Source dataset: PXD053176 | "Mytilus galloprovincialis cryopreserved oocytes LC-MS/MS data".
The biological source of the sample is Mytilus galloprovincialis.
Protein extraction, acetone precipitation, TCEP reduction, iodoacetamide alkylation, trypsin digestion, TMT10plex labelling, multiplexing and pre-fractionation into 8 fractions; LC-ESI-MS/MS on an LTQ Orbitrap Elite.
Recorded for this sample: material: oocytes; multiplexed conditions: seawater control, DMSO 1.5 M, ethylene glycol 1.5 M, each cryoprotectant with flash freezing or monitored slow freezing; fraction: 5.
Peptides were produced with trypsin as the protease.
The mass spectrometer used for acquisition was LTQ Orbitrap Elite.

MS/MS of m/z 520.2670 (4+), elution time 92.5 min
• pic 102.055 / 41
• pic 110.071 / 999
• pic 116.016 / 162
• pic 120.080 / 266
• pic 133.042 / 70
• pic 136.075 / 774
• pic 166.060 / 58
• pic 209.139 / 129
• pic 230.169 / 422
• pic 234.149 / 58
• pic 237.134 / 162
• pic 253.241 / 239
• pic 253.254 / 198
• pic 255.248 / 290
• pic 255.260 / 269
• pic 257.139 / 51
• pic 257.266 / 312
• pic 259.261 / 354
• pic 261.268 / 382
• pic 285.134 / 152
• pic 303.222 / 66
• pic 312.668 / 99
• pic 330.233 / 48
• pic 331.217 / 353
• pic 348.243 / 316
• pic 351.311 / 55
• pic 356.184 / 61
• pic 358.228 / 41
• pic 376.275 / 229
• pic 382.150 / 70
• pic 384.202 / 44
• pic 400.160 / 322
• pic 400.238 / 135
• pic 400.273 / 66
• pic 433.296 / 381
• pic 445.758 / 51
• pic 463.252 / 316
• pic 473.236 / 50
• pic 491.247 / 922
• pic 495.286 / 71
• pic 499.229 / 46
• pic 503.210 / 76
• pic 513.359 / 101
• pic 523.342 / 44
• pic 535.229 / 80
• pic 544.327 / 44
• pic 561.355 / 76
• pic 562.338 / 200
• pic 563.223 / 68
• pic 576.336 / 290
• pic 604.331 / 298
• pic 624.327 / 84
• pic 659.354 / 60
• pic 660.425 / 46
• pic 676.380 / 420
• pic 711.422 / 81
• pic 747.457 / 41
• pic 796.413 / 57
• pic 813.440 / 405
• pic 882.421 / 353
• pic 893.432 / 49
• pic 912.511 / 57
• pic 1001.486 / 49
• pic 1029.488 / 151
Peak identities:
102.055: imm(E)
110.071: imm(H)
120.080: imm(F)
133.042: imm(C(cam))
136.075: imm(Y)
209.139: internal-HV-CO
230.169: tag ion
237.134: internal-HV
257.139: internal-FH-CO
285.134: internal-FH
303.222: a1
331.217: b1
376.275: y1
384.202: internal-FHV
400.160: internal-DFH
433.296: y2
463.252: a2
473.236: b2-H2O
491.247: b2
499.229: internal-DFHV
544.327: y3-H2O
562.338: y3
563.223: internal-YDFH
576.336: a3
604.331: b3
659.354: y4-NH3
676.380: y4
796.413: y5-NH3
813.440: y5
882.421: b5
912.511: y6
1029.488: b6
Matches:
- [TMT6plex]-TC[Carbamidomethyl]LYDFHVHNEGK[TMT6plex], probability 0.99
Modifications: a TMT 6/10/11-plex tag on the N-terminus, carbamidomethylation on C2 and a TMT 6/10/11-plex tag on K13
Elemental formula: C87[13C]8H142N22[15N]2O26S
Calculated mass: 2077.0457 Da
Matched intensity: 67%
Organism: Mytilus galloprovincialis
Observed mass: 2077.039 Da
Order not fixed by the main ion series: Y4-D5